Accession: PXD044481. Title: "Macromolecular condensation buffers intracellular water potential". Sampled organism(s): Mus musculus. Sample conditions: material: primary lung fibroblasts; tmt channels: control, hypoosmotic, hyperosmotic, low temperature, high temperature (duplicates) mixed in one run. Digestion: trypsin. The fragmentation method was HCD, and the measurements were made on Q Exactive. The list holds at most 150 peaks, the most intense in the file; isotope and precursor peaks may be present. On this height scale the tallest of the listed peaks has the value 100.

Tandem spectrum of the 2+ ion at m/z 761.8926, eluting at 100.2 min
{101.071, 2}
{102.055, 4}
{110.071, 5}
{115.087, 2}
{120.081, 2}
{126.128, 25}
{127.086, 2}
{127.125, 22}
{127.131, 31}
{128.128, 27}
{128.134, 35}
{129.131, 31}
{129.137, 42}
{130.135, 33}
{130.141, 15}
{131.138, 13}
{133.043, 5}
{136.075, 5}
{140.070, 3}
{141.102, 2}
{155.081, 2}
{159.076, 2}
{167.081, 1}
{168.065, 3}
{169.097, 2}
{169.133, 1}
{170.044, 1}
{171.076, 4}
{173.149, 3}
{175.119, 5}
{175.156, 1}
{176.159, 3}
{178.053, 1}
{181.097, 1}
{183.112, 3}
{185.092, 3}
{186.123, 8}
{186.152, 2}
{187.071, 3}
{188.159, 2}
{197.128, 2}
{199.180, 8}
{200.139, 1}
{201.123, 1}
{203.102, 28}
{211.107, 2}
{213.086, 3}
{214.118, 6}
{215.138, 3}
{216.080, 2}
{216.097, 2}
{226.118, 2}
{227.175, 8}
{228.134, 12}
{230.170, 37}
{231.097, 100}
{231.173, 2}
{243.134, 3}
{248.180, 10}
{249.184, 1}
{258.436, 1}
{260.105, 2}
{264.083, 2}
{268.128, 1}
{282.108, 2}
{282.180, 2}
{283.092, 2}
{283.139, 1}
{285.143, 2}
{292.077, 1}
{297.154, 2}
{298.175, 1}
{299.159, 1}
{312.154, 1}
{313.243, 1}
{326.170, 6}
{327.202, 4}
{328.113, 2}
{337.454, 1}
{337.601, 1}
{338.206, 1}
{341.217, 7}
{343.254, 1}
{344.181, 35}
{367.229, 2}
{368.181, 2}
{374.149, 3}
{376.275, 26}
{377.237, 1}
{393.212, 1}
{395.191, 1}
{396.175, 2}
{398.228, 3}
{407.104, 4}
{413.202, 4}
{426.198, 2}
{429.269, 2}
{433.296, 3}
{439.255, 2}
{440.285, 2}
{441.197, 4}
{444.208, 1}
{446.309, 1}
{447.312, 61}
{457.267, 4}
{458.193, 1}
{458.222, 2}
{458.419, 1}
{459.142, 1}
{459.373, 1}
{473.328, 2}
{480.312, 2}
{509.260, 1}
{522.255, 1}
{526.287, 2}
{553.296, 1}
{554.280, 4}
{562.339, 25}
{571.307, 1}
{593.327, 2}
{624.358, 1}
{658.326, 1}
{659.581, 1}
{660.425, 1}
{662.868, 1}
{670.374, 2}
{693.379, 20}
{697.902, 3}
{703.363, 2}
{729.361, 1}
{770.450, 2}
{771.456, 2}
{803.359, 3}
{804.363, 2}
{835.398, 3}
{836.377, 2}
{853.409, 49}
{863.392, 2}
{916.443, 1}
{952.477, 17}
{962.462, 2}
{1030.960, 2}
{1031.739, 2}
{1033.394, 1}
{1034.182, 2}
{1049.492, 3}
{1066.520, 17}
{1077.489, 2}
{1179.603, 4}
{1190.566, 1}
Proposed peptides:
- TELLNVC(cam)MDAK(tmt) (99%)
PTMs: carbamidomethylation on C7 and a TMT 6/10/11-plex tag on K11; Elemental formula: C61[13C]4H112N15[15N]O21S2; Theoretical neutral mass: 1521.7734 Da; Error: -1.8 ppm; Intensity explained: 81%; Bond coverage: 9 of 10; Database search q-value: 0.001; From protein: Folate receptor alpha (Folr1, P35846); Position in protein: 29-39
Peak assignments:
m/z 102.055: immonium E
m/z 126.128: reporter
m/z 127.125: reporter
m/z 127.131: reporter
m/z 128.128: reporter
m/z 128.134: reporter
m/z 129.131: reporter
m/z 129.137: reporter
m/z 130.135: reporter
m/z 130.141: reporter
m/z 131.138: reporter
m/z 133.043: immonium C(cam)
m/z 159.076: int. DA-CO
m/z 186.123: int. NV-CO
m/z 187.071: int. DA
m/z 199.180: int. LL-CO
m/z 200.139: int. LN-CO
m/z 203.102: a2
m/z 213.086: b2-H2O
m/z 214.118: int. NV
m/z 215.138: int. EL-CO
m/z 227.175: int. LL
m/z 228.134: int. LN
m/z 230.170: whole tag
m/z 231.097: b2
m/z 231.173: whole tag isotope
m/z 243.134: int. EL
m/z 260.105: int. VC(cam)
m/z 264.083: int. C(cam)M-CO
m/z 292.077: int. C(cam)M
m/z 326.170: b3-H2O
m/z 327.202: int. LNV
m/z 341.217: int. LLN
m/z 344.181: b3
m/z 374.149: int. NVC(cam)
m/z 376.275: y1
m/z 407.104: int. C(cam)MD
m/z 429.269: a4
m/z 439.255: b4-H2O
m/z 440.285: int. LLNV
m/z 447.312: y2
m/z 457.267: b4
m/z 553.296: b5-H2O
m/z 554.280: b5-NH3
m/z 562.339: y3
m/z 571.307: b5
m/z 670.374: b6
m/z 693.379: y4
m/z 835.398: y5-H2O
m/z 836.377: y5-NH3
m/z 853.409: y5
m/z 952.477: y6
m/z 1049.492: y7-NH3
m/z 1066.520: y7
m/z 1179.603: y8